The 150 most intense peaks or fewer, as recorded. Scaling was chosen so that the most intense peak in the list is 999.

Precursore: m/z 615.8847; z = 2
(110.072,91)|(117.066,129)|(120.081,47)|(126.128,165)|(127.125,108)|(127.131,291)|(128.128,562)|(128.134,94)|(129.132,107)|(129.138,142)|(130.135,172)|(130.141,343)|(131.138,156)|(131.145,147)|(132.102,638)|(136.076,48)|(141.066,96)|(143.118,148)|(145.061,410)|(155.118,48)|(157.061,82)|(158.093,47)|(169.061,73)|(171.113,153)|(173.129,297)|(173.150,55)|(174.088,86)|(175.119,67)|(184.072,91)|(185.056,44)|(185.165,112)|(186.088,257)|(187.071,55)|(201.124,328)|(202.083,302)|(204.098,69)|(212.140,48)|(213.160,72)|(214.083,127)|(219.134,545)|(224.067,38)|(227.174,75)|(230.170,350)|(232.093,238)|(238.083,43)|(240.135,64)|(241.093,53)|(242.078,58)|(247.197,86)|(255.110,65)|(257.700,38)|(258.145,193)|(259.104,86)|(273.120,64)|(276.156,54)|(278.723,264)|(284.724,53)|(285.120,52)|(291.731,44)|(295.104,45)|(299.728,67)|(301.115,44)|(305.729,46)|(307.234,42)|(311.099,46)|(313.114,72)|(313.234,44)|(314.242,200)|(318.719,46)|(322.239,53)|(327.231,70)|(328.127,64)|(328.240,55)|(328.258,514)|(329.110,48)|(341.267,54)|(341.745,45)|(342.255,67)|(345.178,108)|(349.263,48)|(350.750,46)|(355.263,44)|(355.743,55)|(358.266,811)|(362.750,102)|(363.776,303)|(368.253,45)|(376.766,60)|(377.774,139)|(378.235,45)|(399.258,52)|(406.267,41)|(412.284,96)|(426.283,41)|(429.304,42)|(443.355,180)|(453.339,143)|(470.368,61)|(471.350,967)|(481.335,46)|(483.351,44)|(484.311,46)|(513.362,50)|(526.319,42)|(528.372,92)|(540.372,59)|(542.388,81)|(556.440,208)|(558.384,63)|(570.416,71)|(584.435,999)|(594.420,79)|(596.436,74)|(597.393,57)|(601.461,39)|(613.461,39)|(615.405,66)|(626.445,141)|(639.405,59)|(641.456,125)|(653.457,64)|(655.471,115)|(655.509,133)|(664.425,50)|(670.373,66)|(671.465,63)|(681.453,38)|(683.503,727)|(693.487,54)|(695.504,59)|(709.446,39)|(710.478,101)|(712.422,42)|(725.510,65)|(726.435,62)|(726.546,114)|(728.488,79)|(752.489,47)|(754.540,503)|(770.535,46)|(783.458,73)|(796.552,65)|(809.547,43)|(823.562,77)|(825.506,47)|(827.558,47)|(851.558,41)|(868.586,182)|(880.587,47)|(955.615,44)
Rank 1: K[+229.1629]IIVANSGSL
ID confidence: high, 95%
PTMs: a TMT 6/10/11-plex tag on K1
Precursor error: +0.2 ppm
Order taken from the database: K1-I2
Annotation: reporter ion (126.13), reporter ion (127.13), reporter ion (127.13), reporter ion (128.13), reporter ion (128.13), reporter ion (129.13), reporter ion (129.14), reporter ion (130.14), reporter ion (130.14), reporter ion (131.14), reporter ion (131.15), y_1+ (132.10), y_2-H2O+ (201.12), internal SGS-H2O (214.08), y_2+ (219.13), cleaved tag (230.17), internal SGS (232.09), internal NSG-H2O (241.09), internal ANS-H2O (255.11), y_3-H2O+ (258.15), internal NSG (259.10), internal ANS (273.12), y_3+ (276.16), y_4-H2O+ (345.18), b_5++ (377.77), b_6-NH3++ (426.28), a_2+ (443.36), b_2-H2O+ (453.34), b_2+ (471.35), a_3+ (556.44), b_3+ (584.44), a_4+ (655.51), b_4+ (683.50), a_5+ (726.55), b_5+ (754.54), b_6-NH3+ (851.56), b_6+ (868.59), b_7+ (955.62)

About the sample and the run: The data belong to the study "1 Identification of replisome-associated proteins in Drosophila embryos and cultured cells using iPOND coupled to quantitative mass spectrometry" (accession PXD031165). The specimen is from Drosophila melanogaster. The sample: extract: iPOND streptavidin pull-down of EdU-labelled nascent chromatin; multiplexed conditions: EdU pulse and thymidine chase replicates. Peptides were generated by digestion with trypsin. Precursor fragmentation: HCD.